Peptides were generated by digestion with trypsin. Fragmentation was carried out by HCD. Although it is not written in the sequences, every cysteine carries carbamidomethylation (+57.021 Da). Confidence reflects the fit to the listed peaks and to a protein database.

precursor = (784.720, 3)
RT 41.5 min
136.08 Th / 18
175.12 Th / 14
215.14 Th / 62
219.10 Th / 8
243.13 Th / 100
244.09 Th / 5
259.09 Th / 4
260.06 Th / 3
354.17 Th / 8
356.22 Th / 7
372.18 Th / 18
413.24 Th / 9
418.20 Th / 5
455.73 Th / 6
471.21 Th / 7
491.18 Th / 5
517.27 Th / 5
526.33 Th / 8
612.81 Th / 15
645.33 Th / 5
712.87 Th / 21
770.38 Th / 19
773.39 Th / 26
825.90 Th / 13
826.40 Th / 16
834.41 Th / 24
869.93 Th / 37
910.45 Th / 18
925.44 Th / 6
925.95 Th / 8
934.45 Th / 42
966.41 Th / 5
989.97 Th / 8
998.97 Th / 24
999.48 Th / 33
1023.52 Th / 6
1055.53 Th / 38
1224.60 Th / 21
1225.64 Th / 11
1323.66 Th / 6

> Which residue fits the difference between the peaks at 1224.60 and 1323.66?
It works out to 99.06, which fits valine (V) (residue mass 99.07).

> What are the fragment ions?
{"y1 +R": 175.12, "y3 +QD": 418.20, "y4 +V": 517.27, "y5 +Q": 645.33, "y6 +Q": 773.39, "y7 +H": 910.45, "y7^2": 455.73, "y8 +L": 1023.52, "y10 +SN": 1224.60, "y10^2": 612.81, "y11 +V": 1323.66, "y12^2 +T": 712.87, "y13^2 +D": 770.38, "y14^2 +Q": 834.41, "y15^2 +A": 869.93, "y16^2 +E": 934.45, "y17^2 +E": 998.97, "y18^2 +L": 1055.53, "b2 +LE": 243.13, "b3 +L": 356.22, "y14-17^2": 825.90, "y16-18^2": 925.44, "y16-17^2": 925.95, "y17-18^2": 989.97, "a2": 215.14, "int. QD": 244.09, "int. EE": 259.09, "int. ELE-18": 354.17, "int. ELE": 372.18, "y17^2 iso1": 999.48}

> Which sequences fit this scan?
LELEEAQDTVSNLHQQVQDR - 0.99

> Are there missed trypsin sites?
It has none.

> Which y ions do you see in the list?
y1, y3, y4, y5, y6, y7, y8, y10, y11, y12, y13, y14, y15, y16, y17 and y18.